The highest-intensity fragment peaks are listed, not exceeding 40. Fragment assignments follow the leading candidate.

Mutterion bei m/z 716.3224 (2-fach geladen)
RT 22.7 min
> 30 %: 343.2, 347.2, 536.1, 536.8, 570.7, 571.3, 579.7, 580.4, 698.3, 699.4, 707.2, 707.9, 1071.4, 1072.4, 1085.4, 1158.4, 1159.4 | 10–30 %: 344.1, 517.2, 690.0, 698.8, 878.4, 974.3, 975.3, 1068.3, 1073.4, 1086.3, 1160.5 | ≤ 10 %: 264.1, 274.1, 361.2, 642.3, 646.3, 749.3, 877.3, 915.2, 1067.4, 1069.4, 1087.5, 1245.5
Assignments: 347.2 y3; 517.2 y5; 646.3 y6; 749.3 y7; 877.3 y8; 974.3 y9; 1071.4 y10; 536.1 y10^2; 1158.4 y11; 579.7 y11^2; 1245.5 y12; 274.1 b2; 361.2 b3; 915.2 b8; 1085.4 b10; 1067.4 b10-H2O; 1068.3 b10-NH3; 707.2 p-H2O^2; 975.3 y9+i; 1069.4 b10-NH3+i; 1072.4 y10+i; 1086.3 b10+i; 1159.4 y11+i
Putative peptide: WSSPPQCEGLPCK (confidence 99%)
PTMs: none
Formula: C62H94N16O19S2
Backbone bonds with an ion: 9 of 12
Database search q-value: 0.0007
Taxon: Homo sapiens
Observed mass: 1430.630 Da
Stretches of unproven order: G9-L10, P11-K13

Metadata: The sample is from Homo sapiens. The sample: material: blood serum; extract: polymeric IgA1 fraction. Cleaved with trypsin. The instrument used was LTQ Orbitrap Velos. Expect fragment mass errors of up to 0.5 m/z.